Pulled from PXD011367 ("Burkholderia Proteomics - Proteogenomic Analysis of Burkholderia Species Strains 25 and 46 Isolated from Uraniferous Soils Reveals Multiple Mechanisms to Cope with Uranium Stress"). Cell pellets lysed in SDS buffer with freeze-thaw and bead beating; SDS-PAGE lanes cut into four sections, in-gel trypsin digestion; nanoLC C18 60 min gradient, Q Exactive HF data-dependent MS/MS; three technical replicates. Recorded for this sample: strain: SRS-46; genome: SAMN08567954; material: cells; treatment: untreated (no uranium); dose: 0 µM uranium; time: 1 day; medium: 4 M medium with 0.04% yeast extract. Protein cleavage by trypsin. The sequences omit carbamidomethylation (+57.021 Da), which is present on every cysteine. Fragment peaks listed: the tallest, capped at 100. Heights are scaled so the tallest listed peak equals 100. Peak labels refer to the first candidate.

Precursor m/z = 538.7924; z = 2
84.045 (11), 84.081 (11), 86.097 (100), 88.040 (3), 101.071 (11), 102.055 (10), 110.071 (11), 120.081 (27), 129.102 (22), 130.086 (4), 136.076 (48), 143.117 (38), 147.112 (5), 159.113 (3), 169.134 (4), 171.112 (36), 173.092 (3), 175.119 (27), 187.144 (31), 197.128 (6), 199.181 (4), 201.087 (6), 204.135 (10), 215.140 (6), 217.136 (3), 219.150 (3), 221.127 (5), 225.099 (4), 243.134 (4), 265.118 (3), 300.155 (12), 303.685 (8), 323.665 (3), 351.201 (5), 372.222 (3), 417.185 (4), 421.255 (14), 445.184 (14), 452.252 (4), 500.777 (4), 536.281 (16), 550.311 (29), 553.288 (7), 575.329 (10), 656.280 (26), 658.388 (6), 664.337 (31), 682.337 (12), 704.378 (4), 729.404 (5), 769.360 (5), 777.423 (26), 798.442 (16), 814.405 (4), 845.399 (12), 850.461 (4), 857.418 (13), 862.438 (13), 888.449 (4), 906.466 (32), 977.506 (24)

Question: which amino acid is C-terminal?
That is arginine (R).

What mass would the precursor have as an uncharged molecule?
The m/z less the proton mass (1.00728), all multiplied by 2, is 1075.570 Da.

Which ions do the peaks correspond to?
y1 +R at 175.119, y3 +FV at 421.255, y4 +D at 536.281, y5 +Q at 664.337, y6 +L at 777.423, y7 +E at 906.466, y8 +A at 977.506, b2 +VA at 171.112, b3 +E at 300.155, y5-H2O++ at 323.665, y7-H2O at 888.449, a2 at 143.117, int(AE-CO) at 173.092, int(AE) at 201.087, int(EL-CO) at 215.140, int(EL) at 243.134, E-H2O immonium at 84.045, L/I immonium at 86.097, D immonium at 88.040, Q immonium at 101.071, E immonium at 102.055, F immonium at 120.081

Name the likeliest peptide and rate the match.
VAELQDFVR
ID confidence: 99%

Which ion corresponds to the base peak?
At m/z 86.097: L/I immonium, corresponding to the immonium ion of leucine or isoleucine.

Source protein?
Probable ATP-binding protein YbiT (WS90_08395, A0A103ZUC2, Burkholderia cepacia), residues 262 to 270; number of other genes with the same peptide: 14.

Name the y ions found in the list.
y1, y3, y4, y5, y6, y7 and y8.

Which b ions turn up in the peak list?
b2 and b3.